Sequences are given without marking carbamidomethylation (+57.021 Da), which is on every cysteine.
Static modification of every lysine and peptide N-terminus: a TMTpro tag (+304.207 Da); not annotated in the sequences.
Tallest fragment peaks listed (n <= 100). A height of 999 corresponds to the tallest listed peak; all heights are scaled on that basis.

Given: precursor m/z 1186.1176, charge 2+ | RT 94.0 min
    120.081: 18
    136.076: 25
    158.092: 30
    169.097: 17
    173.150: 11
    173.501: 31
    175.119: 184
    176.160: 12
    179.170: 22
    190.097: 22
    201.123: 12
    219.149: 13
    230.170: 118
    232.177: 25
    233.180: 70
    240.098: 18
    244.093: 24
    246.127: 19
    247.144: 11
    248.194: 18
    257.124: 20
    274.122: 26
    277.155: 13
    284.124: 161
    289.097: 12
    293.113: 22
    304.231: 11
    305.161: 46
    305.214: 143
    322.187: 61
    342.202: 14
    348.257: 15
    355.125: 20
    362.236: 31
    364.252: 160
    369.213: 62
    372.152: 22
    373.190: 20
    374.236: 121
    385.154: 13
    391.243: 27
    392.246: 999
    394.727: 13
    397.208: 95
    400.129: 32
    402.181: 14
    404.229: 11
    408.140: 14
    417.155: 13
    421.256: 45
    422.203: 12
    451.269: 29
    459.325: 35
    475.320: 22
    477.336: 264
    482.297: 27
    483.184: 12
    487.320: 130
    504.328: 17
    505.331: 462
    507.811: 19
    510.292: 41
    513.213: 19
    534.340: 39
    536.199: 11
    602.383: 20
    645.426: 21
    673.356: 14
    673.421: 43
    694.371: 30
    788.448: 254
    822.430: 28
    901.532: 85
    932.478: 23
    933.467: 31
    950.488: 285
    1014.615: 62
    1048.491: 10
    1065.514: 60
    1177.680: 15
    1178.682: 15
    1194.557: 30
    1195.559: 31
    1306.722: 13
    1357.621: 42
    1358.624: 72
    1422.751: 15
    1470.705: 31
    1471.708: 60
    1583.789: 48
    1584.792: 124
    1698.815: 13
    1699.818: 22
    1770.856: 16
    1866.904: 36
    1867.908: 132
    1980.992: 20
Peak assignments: 120.081 is imm F | 136.076 is imm Y | 158.092 is y(1)-NH3 | 169.097 is internal PA | 175.119 is y(1) | 219.149 is internal VF-CO | 244.093 is internal DQ | 246.127 is internal CL-CO | 247.144 is internal VF | 257.124 is internal QQ | 274.122 is internal CL | 277.155 is internal LY | 284.124 is internal PAD | 289.097 is internal QC | 293.113 is internal YE | 305.161 is y(2)-NH3 | 305.214 is cleaved tag | 322.187 is y(2) | 342.202 is internal DIL | 364.252 is a(1) | 372.152 is internal DQQ | 373.190 is internal CLV | 392.246 is b(1) | 397.208 is internal LPAD | 402.181 is internal QCL | 404.229 is y(3)-NH3 | 408.140 is internal YED | 417.155 is internal QQC | 421.256 is y(3) | 477.336 is a(2) | 487.320 is b(2)-H2O | 505.331 is b(2) | 510.292 is internal PADIL | 534.340 is y(4) | 536.199 is internal YEDQ | 602.383 is b(3) | 645.426 is a(4) | 673.356 is internal PADILY | 673.421 is b(4) | 694.371 is y(5) | 788.448 is b(5) | 822.430 is y(6) | 901.532 is b(6) | 933.467 is y(7)-NH3 | 950.488 is y(7) | 1014.615 is b(7) | 1048.491 is y(8)-NH3 | 1065.514 is y(8) | 1177.680 is b(8) | 1178.682 is b(8) M+1 | 1194.557 is y(9) | 1195.559 is y(9) M+1 | 1306.722 is b(9) | 1357.621 is y(10) | 1470.705 is y(11) | 1583.789 is y(12) | 1698.815 is y(13) | 1699.818 is y(13) M+1 | 1866.904 is y(15)
Best match: SLPADILYEDQQCLVFR, high, 99%
Modifications: only the fixed ones; Elemental formula: C100[13C]7H168N24[15N]2O32S; Mass error: -0.3 ppm; Intensity explained: 77%; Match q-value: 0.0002; Stretches of unproven order: none

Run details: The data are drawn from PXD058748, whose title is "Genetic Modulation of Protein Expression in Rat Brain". The sample analysed here came from Rattus norvegicus. The sample: material: whole brain. Proteins were digested with trypsin. Fragmentation: HCD; instrument: Orbitrap Fusion.